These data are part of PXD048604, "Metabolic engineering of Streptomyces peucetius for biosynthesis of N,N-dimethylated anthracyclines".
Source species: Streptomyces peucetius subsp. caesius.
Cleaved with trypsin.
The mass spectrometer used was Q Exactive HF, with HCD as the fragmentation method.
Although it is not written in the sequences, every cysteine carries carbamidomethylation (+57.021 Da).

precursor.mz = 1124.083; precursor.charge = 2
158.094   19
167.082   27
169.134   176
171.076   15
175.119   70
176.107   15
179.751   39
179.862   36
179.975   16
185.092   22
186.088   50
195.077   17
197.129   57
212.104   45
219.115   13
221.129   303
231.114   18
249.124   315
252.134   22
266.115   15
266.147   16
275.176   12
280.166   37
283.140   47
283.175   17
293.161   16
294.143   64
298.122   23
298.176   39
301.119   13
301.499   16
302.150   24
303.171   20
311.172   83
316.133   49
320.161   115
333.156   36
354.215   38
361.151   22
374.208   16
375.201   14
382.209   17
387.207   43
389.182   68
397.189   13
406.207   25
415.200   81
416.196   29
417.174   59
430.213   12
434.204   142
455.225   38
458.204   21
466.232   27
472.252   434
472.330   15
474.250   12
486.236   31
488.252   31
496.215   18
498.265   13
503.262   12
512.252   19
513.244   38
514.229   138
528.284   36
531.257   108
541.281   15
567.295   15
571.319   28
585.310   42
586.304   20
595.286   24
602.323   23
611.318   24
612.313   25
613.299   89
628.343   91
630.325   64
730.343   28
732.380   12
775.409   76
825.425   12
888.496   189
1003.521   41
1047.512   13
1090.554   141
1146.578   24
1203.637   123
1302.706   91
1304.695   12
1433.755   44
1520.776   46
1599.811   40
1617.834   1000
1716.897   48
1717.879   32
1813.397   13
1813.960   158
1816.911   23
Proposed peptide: TFANPVPSMVISDLFGVPAER - very strong
Modifications: none | Theoretical neutral mass: 2246.1405 Da | Share of listed intensity explained: 82% | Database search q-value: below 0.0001 | Protein match: Putative cytochrome P450 (cyp7863, Q70AS3) | Neutral mass: 2246.151 Da
Identified fragments: 1617.834 (y15), 472.252 (y4), 249.124 (b2), 221.129 (a2), 888.496 (y8), 169.134 (internal-PV-CO), 1813.960 (y17), 434.204 (b4), 1090.554 (y10), 514.229 (b5-NH3), 1203.637 (y11), 320.161 (b3), 531.257 (b5), 1302.706 (y12), 628.343 (y6), 613.299 (b6-NH3), 311.172 (internal-NPV), 415.200 (internal-VPSM), 775.409 (y7), 175.119 (y1), 630.325 (b6), 417.174 (b4-NH3), 197.129 (internal-PV), 186.088 (internal-AN), 316.133 (internal-PSM), 1716.897 (y16), 283.140 (internal-ANP), 1520.776 (y14), 212.104 (internal-NP), 1433.755 (y13), 1003.521 (y9), 1599.811 (y15-H2O), 455.225 (y4-NH3), 513.244 (b5-H2O), 333.156 (internal-FAN), 528.284 (internal-PSMVI), 416.196 (b4-H2O), 571.319 (y5), 167.082 (internal-PS-H2O), 612.313 (b6-H2O), 406.207 (a4), 302.150 (b3-H2O), 611.318 (y6-NH3), 298.122 (internal-PSM-H2O), 602.323 (y11++), 185.092 (internal-PS), 158.094 (y1-NH3), 512.252 (internal-PVPSM), 231.114 (b2-H2O), 382.209 (internal-ANPV), 375.201 (y3), 219.115 (internal-FA), 503.262 (a5)